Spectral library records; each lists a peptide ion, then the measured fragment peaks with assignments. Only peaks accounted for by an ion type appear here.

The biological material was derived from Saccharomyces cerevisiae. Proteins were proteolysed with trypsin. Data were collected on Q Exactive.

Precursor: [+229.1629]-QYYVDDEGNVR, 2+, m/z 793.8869
112.088: 10 = imm(R-NH3)
136.076: 14 = imm(Y)
158.093: 12 = y1-NH3
175.120: 44 = y1
230.171: 100 = cleaved tag
274.189: 8 = y2
330.235: 12 = a1
358.229: 40 = b1
445.253: 32 = y4
493.298: 9 = a2
521.293: 16 = b2
574.297: 41 = y5
684.357: 18 = b3
689.324: 31 = y6
1066.486: 10 = y9
Probability correct: 99%

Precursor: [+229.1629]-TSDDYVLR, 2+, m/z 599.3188
112.087: 6 = imm(R-NH3)
136.076: 32 = imm(Y)
157.109: 3 = y1-H2O
158.093: 15 = y1-NH3
175.119: 67 = y1
185.165: 3 = VL-CO internal
213.160: 2 = VL internal
230.171: 28 = cleaved tag
235.145: 4 = YV-CO internal
251.104: 2 = DY-CO internal
263.140: 5 = YV internal
271.177: 17 = y2-NH3
279.098: 4 = DY internal
288.204: 6 = y2
303.224: 6 = a1
318.094: 6 = SDD internal
331.219: 7 = b1
370.246: 3 = y3-NH3
378.167: 3 = DYV internal
387.272: 4 = y3
390.256: 1 = a2
394.126: 2 = DDY internal
418.251: 3 = b2
481.157: 4 = SDDY internal
533.279: 20 = b3
533.310: 2 = y4-NH3
550.336: 55 = y4
590.315: 3 = p-H2O 2+
630.294: 3 = b4-H2O
648.305: 100 = b4
665.363: 27 = y5
780.390: 3 = y6
783.374: 11 = a5
793.359: 2 = b5-H2O
811.369: 57 = b5
867.422: 10 = y7
882.442: 10 = a6
910.438: 20 = b6
Probability correct: 99%